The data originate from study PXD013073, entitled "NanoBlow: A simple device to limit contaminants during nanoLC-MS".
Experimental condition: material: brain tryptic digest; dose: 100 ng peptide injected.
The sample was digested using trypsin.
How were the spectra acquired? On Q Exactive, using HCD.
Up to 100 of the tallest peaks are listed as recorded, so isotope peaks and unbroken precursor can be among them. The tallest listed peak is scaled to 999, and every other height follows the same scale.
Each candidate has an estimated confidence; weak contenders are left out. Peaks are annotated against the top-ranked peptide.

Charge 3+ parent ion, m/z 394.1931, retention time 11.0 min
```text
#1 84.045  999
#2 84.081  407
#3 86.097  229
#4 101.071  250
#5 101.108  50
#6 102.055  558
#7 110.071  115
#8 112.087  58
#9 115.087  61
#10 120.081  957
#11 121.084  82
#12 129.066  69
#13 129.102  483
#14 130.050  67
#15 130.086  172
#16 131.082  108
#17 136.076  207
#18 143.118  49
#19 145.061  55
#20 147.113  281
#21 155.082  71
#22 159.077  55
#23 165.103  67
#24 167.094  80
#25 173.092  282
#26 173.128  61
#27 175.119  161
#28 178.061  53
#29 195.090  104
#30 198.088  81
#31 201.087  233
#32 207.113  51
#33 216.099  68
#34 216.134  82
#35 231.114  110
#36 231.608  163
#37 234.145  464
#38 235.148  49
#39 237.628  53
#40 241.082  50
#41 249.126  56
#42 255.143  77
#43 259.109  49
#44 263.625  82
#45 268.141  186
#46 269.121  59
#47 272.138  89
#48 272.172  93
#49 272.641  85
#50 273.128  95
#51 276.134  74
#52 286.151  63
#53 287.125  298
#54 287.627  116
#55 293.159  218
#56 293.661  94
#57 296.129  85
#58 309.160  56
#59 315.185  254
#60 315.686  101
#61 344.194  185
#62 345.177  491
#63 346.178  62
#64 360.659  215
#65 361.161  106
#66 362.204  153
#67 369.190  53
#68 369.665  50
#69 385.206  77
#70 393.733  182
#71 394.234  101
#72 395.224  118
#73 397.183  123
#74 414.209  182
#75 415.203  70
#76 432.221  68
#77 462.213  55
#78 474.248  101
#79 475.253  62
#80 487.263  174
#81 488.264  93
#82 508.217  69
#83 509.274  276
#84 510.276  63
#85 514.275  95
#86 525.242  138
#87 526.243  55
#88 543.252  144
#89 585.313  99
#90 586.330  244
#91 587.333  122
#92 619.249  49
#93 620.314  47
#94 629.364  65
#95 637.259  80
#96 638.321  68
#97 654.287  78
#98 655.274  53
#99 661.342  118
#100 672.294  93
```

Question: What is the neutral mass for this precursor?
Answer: 1179.557 Da; that is (m/z − 1.00728) times 3.

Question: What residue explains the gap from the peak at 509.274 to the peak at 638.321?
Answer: Spacing 129.047 -> glutamate (E), residue mass 129.043.

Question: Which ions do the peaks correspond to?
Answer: 147.113 = y1 +K, 234.145 = y2 +S, 362.204 = y3 +Q, 509.274 = y4 +F, 255.143 = y4^2, 638.321 = y5 +E, 286.151 = b2 +ER, 543.252 = b4 +EQ, 672.294 = b5 +E, 129.102 = y1-H2O, 130.086 = y1-NH3, 216.134 = y2-H2O, 344.194 = y3-H2O, 345.177 = y3-NH3, 173.092 = y3-NH3^2, 620.314 = y5-H2O, 268.141 = b2-H2O, 269.121 = b2-NH3, 397.183 = b3-H2O, 525.242 = b4-H2O, 654.287 = b5-H2O, 655.274 = b5-NH3, 102.055 = a1, 414.209 = internal REQ, 84.045 = E-H2O immonium, 84.081 = K-NH3 immonium, 101.071 = Q immonium, 101.108 = K immonium, 112.087 = R-NH3 immonium, 120.081 = F immonium, 121.084 = F immonium isotope, 235.148 = y2 isotope, 346.178 = y3-NH3 isotope, 510.276 = y4 isotope, 526.243 = b4-H2O isotope

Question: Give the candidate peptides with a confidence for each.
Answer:
* EREQEFQSK - near certain

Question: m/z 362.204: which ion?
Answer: The identity of the m/z 362.204 peak is y3: the last 3 residues (QSK), charge 1+.

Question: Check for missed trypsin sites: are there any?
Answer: 1 in total, after R2.